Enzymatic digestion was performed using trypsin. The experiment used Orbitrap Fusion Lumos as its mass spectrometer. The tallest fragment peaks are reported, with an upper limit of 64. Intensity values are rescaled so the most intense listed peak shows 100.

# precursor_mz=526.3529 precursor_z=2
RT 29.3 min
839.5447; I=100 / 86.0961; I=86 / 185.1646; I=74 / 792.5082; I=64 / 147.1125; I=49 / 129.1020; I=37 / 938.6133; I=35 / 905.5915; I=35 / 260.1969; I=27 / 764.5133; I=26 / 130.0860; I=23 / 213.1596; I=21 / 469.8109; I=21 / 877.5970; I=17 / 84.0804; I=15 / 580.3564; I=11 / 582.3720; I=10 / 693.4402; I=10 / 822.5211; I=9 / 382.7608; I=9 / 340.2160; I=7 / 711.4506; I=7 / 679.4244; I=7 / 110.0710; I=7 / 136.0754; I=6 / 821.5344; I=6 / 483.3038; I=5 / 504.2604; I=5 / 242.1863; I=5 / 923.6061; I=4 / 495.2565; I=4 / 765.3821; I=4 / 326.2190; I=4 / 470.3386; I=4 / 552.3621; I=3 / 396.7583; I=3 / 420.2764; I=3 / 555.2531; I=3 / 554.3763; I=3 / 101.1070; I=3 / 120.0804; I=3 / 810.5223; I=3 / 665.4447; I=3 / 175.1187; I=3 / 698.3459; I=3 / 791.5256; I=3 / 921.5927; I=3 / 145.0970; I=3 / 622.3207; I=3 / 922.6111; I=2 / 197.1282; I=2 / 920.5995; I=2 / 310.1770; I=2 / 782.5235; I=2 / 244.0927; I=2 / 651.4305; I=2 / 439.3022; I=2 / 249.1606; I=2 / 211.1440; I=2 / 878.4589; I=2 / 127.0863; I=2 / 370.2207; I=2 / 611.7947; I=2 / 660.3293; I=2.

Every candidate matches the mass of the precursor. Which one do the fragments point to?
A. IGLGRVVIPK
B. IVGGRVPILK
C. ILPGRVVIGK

B (IVGGRVPILK).

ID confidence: secure
Fragment ions: y1 at 147.1125, y2 at 260.1969, y4 at 470.3386, y7 at 782.5235, y8 at 839.5447, y8++ at 420.2764, y9 at 938.6133, y9++ at 469.8109, b2 at 213.1596, b5 at 483.3038, b6 at 582.3720, b7 at 679.4244, b7++ at 340.2160, b8 at 792.5082, b8++ at 396.7583, b9 at 905.5915, y1-H2O at 129.1020, y1-NH3 at 130.0860, y8-NH3 at 822.5211, y9-NH3 at 921.5927, a2 at 185.1646, a3 at 242.1863, a6 at 554.3763, a7 at 651.4305, a8 at 764.5133, a9 at 877.5970, int(VP) at 197.1282, int(PI) at 211.1440, int(VGGR) at 370.2207, imm K-NH3 at 84.0804, imm L/I at 86.0961, imm K at 101.1070